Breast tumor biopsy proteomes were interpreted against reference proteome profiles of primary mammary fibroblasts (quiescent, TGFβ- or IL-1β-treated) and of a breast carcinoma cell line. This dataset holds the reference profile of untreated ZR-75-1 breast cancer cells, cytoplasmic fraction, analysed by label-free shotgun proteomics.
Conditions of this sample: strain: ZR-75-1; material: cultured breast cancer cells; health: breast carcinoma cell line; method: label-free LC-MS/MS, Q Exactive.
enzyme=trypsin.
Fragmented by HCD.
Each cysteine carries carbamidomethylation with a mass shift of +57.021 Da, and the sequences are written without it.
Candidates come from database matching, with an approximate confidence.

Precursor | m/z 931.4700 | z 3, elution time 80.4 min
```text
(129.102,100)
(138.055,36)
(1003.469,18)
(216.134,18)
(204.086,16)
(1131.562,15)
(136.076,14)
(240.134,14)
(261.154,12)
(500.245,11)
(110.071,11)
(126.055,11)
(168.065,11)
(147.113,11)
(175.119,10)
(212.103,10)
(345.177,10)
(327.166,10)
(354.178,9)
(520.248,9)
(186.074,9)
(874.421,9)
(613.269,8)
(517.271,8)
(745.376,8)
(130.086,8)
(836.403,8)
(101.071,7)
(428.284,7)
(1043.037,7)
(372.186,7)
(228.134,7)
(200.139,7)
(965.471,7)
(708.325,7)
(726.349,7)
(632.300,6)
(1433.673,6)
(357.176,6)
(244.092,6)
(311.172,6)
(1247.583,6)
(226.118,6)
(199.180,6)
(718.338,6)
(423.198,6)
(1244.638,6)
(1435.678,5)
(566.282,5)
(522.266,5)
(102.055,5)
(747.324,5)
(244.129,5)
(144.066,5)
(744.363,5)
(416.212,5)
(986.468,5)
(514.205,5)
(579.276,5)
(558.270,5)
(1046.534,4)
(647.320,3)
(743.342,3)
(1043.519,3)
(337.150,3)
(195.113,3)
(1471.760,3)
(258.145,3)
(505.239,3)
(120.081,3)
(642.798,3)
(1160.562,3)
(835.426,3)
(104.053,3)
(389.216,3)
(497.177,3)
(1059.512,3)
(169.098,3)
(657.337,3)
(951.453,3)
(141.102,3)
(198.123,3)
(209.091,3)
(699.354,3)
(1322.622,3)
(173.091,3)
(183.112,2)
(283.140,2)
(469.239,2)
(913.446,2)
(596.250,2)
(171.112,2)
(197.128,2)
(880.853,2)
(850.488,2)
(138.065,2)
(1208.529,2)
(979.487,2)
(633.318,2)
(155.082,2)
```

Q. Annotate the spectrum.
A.
- Q immonium, 101.071
- E immonium, 102.055
- y(1)-H2O, 129.102
- y(1)-NH3, 130.086
- Y immonium, 136.076
- y(1), 147.113
- b(3)++, 173.091
- y(3)++, 195.113
- b(2)-H2O, 198.123
- b(2), 216.134
- y(2)-NH3, 244.129
- y(2), 261.154
- b(3)-H2O, 327.166
- b(3), 345.177
- internal LDQ, 357.176
- y(3)-NH3, 372.186
- y(3), 389.216
- b(4), 416.212
- y(4)-NH3, 500.245
- y(4), 517.271
- y(9)++, 566.282
- b(5), 579.276
- y(5), 632.300
- b(6), 708.325
- b(12)++, 718.338
- y(6), 745.376
- b(7), 836.403
- y(7), 874.421
- b(8), 951.453
- y(8), 1003.469
- y(17)++, 1043.037
- y(9), 1131.562
- b(10), 1208.529
- y(10), 1244.638
- b(12), 1435.678
- y(12), 1471.760

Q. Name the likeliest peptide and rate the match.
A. SKEAYEKDEQINLLKEELDQQNK
Reliability: secure